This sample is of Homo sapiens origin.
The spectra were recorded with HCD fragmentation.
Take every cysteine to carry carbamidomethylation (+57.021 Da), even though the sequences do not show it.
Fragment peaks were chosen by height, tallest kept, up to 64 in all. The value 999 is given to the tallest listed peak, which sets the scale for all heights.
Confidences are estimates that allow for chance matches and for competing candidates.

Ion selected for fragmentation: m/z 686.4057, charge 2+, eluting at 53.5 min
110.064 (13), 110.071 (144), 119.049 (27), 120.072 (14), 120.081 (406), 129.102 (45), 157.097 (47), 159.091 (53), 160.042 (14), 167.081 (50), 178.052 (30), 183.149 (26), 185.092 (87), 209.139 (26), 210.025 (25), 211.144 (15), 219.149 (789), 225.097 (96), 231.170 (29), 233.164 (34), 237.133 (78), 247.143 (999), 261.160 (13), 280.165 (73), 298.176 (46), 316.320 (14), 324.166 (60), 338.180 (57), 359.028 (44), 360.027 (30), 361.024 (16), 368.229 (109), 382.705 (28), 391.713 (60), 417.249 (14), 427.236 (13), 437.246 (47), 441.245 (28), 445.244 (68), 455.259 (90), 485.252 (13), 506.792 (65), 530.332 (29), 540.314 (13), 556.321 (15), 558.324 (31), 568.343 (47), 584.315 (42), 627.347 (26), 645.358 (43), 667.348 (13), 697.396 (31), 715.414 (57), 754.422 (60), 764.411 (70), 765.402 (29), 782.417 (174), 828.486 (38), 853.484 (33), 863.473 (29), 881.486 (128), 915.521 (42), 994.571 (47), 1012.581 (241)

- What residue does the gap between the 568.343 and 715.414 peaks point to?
  The gap amounts to 147.071; the matching residue is phenylalanine (F) at residue mass 147.068.

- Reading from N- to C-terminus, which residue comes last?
  L/I, that is, leucine or isoleucine.

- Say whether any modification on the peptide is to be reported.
  Nope.

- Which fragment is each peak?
  247.143 b2 | 219.149 a2 | 120.081 Imm-F | 1012.581 y9 | 110.071 Imm-H | 368.229 y3 | 225.097 internal-SH | 455.259 y4 | 185.092 internal-PS | 237.133 internal-HV | 280.165 internal-IPS-H2O | 445.244 internal-FIPS | 506.792 y9 2+ | 324.166 internal-SHV | 338.180 internal-LSH | 715.414 y6 | 167.081 internal-PS-H2O | 437.246 y4-H2O | 157.097 internal-PS-CO | 994.571 y9-H2O | 568.343 y5 | 298.176 internal-IPS | 645.358 internal-PSLFLS | 915.521 y8 | 828.486 y7 | 233.164 internal-FI-CO | 558.324 internal-PSLFL | 697.396 y6-H2O | 231.170 y2 | 183.149 internal-IP-CO | 209.139 internal-HV-CO | 211.144 internal-IP | 485.252 internal-FLSH | 261.160 internal-FI

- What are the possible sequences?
  1. VFIPSLFLSHVL 0.99

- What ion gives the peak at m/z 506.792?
  Ion y9 2+ is the peak at m/z 506.792: the last 9 residues (PSLFLSHVL), charge 2+.

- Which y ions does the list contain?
  y2, y3, y4, y5, y6, y7, y8 and y9.